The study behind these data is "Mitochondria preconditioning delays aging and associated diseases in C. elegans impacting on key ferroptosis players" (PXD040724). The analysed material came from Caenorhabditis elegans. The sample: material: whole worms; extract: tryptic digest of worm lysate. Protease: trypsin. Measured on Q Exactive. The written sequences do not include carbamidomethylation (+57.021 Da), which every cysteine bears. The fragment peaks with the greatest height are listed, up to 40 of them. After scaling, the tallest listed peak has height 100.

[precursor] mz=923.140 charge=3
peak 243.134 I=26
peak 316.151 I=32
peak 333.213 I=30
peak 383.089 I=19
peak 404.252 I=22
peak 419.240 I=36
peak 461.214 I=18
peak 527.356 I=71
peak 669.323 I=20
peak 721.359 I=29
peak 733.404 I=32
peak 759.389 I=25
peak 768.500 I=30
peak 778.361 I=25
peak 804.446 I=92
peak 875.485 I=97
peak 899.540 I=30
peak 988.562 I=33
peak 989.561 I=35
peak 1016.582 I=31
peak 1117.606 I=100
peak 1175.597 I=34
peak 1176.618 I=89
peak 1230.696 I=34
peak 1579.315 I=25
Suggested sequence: TVDIAYGGENGFNQAIELAADTLASVK [very likely]
Mods: none
Elemental formula: C121H191N31O43
Share of listed intensity explained: 54%
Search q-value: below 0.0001
From protein: Eukaryotic peptide chain release factor subunit 1 (erfa-1, O16520)
Location: 261-287
Organism: Caenorhabditis elegans
Residues the ladder does not order: T1-D3, I4-A15, D21-L23, S25-K27
Fragment annotation: 333.21 (y3), 404.25 (y4), 733.40 (y7), 804.45 (y8), 875.49 (y9), 988.56 (y10), 1117.61 (y11), 1230.70 (y12), 316.15 (b3), 243.13 (int. IE), 461.21 (int. FNQA), 989.56 (y10 M+1)